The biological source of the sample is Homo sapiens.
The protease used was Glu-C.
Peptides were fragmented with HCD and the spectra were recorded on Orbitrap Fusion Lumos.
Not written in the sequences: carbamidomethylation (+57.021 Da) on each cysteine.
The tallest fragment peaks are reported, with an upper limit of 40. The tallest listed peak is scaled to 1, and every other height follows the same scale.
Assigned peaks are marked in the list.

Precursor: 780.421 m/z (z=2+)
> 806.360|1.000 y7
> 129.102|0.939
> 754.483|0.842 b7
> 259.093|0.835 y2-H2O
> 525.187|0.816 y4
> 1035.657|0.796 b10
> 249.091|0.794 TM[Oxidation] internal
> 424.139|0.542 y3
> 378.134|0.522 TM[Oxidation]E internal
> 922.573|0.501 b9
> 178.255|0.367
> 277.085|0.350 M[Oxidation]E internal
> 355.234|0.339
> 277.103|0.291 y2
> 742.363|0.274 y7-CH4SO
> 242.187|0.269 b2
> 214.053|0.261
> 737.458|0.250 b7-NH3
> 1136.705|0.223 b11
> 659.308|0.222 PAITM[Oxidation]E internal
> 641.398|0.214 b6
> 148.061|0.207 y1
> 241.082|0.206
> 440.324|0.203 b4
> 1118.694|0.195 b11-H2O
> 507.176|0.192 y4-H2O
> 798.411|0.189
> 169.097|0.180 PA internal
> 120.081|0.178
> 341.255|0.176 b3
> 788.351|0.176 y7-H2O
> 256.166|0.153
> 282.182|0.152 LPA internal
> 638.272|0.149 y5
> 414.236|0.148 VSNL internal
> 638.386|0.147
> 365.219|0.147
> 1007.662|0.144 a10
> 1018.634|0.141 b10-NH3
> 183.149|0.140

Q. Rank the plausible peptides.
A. IKVVSNLPAITM[Oxidation]EE (0.99)

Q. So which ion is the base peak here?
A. m/z 806.360 is assigned as y7, that is, the last 7 residues (PAITMEE), charge 1+.